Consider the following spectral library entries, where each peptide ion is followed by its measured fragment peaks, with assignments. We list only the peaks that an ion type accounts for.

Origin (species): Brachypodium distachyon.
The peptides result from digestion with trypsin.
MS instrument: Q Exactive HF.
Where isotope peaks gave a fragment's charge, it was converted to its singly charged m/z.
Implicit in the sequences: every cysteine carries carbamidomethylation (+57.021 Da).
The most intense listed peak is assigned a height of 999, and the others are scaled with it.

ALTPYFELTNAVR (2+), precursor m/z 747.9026
120.081 -- 241 (imm F) / 136.076 -- 320 (imm Y) / 157.134 -- 492 (a2) / 175.119 -- 283 (y1)
185.128 -- 923 (b2) / 233.129 -- 586 (internal PY-CO) / 261.123 -- 517 (internal PY) / 286.177 -- 250 (b3)
459.265 -- 149 (y4) / 537.237 -- 89 (internal PYFE) / 560.313 -- 353 (y5) / 605.315 -- 90 (y10(2+))
673.399 -- 373 (y6) / 802.440 -- 506 (y7) / 949.513 -- 762 (y8) / 1112.568 -- 365 (y9)
1209.619 -- 999 (y10)
Posterior probability: 99%

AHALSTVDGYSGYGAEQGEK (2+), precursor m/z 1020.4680
110.072 -- 102 (imm H) / 129.102 -- 59 (y1-H2O) / 147.113 -- 58 (y1) / 181.108 -- 117 (a2)
209.103 -- 852 (b2) / 262.130 -- 71 (b3-H2O) / 280.140 -- 999 (b3) / 333.177 -- 119 (y3)
365.229 -- 75 (a4) / 393.224 -- 354 (b4) / 444.210 -- 64 (y4-NH3) / 461.237 -- 89 (y4)
462.245 -- 98 (b5-H2O) / 480.255 -- 103 (b5) / 563.296 -- 106 (b6-H2O) / 581.302 -- 64 (b6)
590.277 -- 79 (y5) / 662.362 -- 102 (b7-H2O) / 718.337 -- 190 (y7) / 795.405 -- 107 (b8)
938.414 -- 144 (y9) / 1025.449 -- 146 (y10) / 1245.535 -- 357 (y12) / 1360.567 -- 315 (y13)
1459.632 -- 65 (y14) / 1561.681 -- 62 (b16-H2O) / 1647.712 -- 259 (y16) / 1760.797 -- 74 (y17)
1831.849 -- 103 (y18)
Posterior probability: 99%

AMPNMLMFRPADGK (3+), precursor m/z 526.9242
120.081 -- 356 (imm F) / 129.102 -- 775 (y1-H2O) / 130.086 -- 149 (y1-NH3) / 147.113 -- 219 (y1)
175.090 -- 999 (a2) / 184.108 -- 143 (internal PN-CO) / 186.124 -- 90 (y2-H2O) / 203.085 -- 245 (b2)
204.134 -- 763 (y2) / 212.103 -- 844 (internal PN) / 218.097 -- 92 (internal NM-CO) / 246.091 -- 114 (internal NM)
343.143 -- 501 (internal MPN) / 359.175 -- 92 (internal NML) / 456.230 -- 121 (internal PNML) / 487.250 -- 117 (y5)
583.299 -- 79 (y10(2+)) / 643.347 -- 87 (y6) / 790.419 -- 308 (y7) / 921.459 -- 612 (y8)
1034.541 -- 459 (y9) / 1165.582 -- 162 (y10) / 1376.677 -- 196 (y12)
Posterior probability: 99%

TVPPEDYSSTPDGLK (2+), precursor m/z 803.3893
129.102 -- 226 (y1-H2O) / 130.086 -- 98 (y1-NH3) / 147.113 -- 180 (y1) / 173.129 -- 184 (a2)
199.110 -- 21 (internal TP) / 201.124 -- 92 (b2) / 213.086 -- 22 (internal PD) / 227.102 -- 26 (internal PE)
242.184 -- 21 (y2-H2O) / 260.196 -- 25 (y2) / 270.107 -- 27 (internal PDG) / 286.142 -- 31 (internal STP)
317.219 -- 195 (y3) / 342.129 -- 46 (internal PED) / 439.183 -- 104 (internal PPED) / 529.302 -- 136 (y5)
694.322 -- 24 (y13-H2O(2+)) / 967.469 -- 27 (y9) / 1082.497 -- 23 (y10) / 1211.537 -- 21 (y11)
1308.589 -- 164 (y12) / 1405.647 -- 999 (y13)
Posterior probability: 99%